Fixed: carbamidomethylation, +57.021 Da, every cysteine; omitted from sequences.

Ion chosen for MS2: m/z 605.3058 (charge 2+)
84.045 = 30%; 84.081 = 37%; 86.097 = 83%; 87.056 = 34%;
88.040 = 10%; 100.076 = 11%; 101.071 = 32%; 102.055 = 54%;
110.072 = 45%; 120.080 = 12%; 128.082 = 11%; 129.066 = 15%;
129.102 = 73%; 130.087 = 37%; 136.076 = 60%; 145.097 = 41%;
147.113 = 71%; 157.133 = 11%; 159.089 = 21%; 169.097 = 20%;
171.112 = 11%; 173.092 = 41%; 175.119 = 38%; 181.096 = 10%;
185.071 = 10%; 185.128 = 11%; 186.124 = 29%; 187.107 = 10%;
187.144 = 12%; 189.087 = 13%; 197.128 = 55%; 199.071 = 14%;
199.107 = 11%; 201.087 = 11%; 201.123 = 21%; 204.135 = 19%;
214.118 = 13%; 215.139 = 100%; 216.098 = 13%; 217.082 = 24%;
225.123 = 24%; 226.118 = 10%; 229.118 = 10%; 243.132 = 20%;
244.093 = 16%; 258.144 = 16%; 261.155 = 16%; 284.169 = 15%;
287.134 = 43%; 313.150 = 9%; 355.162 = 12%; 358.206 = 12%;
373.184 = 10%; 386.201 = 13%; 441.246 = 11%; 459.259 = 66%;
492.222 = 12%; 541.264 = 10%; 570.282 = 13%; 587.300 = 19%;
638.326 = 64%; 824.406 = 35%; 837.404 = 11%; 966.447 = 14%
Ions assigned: {"y1+": 147.113, "y2+": 284.169, "y4+": 541.264, "y5+": 638.326, "y6+": 824.406, "b2+": 173.092, "b3+": 287.134, "b4+": 386.201, "y1-H2O+": 129.102, "y1-NH3+": 130.087, "a2+": 145.097, "a4+": 358.206, "internal PEQ": 355.162, "internal PEQH": 492.222, "immonium E-H2O": 84.045, "immonium K-NH3": 84.081, "immonium N": 87.056, "immonium Q": 101.071, "immonium E": 102.055, "immonium H": 110.072, "immonium W": 159.089}
Rank 1: TANVWPEQHK (almost certain)
Formula: C54H80N16O16; Calculated monoisotopic mass: 1208.5938 Da; Error: +2.7 ppm; Matched intensity: 44%; Backbone bonds with an ion: 7 of 9; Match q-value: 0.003; Taxon: Caenorhabditis elegans; Termini: one end was not made by the enzyme

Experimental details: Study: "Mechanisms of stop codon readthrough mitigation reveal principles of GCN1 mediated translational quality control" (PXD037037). The study covers Caenorhabditis elegans and Homo sapiens. The proteins had been digested by trypsin. Measured on Q Exactive HF (HCD).